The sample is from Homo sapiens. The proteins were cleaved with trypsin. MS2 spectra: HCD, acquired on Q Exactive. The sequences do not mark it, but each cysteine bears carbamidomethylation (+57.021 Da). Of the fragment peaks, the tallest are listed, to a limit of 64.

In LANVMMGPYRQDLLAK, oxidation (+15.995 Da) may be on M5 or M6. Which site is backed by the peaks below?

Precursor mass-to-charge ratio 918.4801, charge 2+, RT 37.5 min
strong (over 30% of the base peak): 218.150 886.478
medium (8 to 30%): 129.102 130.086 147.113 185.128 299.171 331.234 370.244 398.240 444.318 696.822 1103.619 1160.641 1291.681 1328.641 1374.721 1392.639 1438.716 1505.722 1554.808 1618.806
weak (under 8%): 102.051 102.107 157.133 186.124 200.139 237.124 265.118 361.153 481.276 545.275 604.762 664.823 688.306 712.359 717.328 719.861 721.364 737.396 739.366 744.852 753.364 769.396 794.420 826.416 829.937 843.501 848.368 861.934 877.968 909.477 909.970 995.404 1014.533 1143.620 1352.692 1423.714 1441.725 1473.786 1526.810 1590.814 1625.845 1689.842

So it is M5: LANVM(+15.99)MGPYRQDLLAK. ion(s): b5 at 545.275 and y11 at 1291.681 | fits: M5 | does not fit: M6.

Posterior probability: 99%
Peaks accounted for: y1 = 147.113; y2 = 218.150; y3 = 331.234; y4 = 444.318; y7 = 843.501; y9 = 1103.619; y10 = 1160.641; y11 = 1291.681; y12 = 1438.716; y12++ = 719.861; y13++ = 769.396; y14++ = 826.416; y15++ = 861.934; b2 = 185.128; b3 = 299.171; b4 = 398.240; b5 = 545.275; b12 = 1392.639; b12++ = 696.822; b13 = 1505.722; b13++ = 753.364; b14 = 1618.806; b15 = 1689.842; y1-H2O = 129.102; y1-NH3 = 130.086; y2-H2O = 200.139; y10-NH3 = 1143.620; y12-CH4SO = 1374.721; y13-CH4SO = 1473.786; y13-CH4SO++ = 737.396; y14-CH4SO++ = 794.420; y15-CH4SO++ = 829.937; b5-CH4SO = 481.276; b12-CH4SO = 1328.641; b12-NH3++ = 688.306; b13-CH4SO = 1441.725; b13-NH3++ = 744.852; b14-CH4SO = 1554.808; b15-CH4SO = 1625.845; a2 = 157.133; a4 = 370.244; a14 = 1590.814; p-CH4SO++ = 886.478; p-H2O++ = 909.477; p-NH3++ = 909.970; internal NVM(+15.99) = 361.153